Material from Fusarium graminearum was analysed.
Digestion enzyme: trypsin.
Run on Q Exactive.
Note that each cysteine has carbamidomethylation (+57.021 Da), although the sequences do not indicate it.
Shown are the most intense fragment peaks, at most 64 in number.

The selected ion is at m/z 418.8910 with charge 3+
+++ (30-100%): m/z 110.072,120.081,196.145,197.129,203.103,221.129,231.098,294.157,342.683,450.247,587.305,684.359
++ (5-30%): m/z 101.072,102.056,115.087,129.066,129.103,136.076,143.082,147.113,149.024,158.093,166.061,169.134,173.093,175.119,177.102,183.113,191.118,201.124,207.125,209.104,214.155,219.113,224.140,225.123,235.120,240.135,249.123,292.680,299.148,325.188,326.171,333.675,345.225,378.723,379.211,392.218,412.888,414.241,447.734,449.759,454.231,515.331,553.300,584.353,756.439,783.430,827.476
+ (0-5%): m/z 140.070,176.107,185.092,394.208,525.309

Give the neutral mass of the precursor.
(m/z − 1.00728) × 3 = 1253.651 Da.

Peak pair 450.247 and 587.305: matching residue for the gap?
The spacing of 137.058 matches histidine (H), whose residue mass is 137.059.

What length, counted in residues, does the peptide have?
Length: 11 residues.

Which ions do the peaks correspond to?
175.119	y(1) +R
379.211	y(3) +GF
450.247	y(4) +A
587.305	y(5) +H
294.157	y(5)++
684.359	y(6) +P
342.683	y(6)++
783.430	y(7) +V
392.218	y(7)++
158.093	y(1)-NH3
447.734	y(8)-H2O++
224.140	b(2)-H2O
225.123	b(2)-NH3
325.188	b(3)-H2O
326.171	b(3)-NH3
454.231	b(4)-H2O
553.300	b(5)-H2O
394.208	b(7)-H2O++
101.072	a(1)
214.155	a(2)
412.888	parent-H2O+++
129.066	int. AG
169.134	int. VP-CO
197.129	int. VP
203.103	int. TE-CO
207.125	int. PH-CO
209.104	int. HA
231.098	int. TE
235.120	int. PH
102.056	imm E
110.072	imm H
120.081	imm F

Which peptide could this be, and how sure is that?
QITEVPHAGFR (0.99)

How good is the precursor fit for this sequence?
Against the calculated m/z of 418.8912, the error is -0.4 ppm.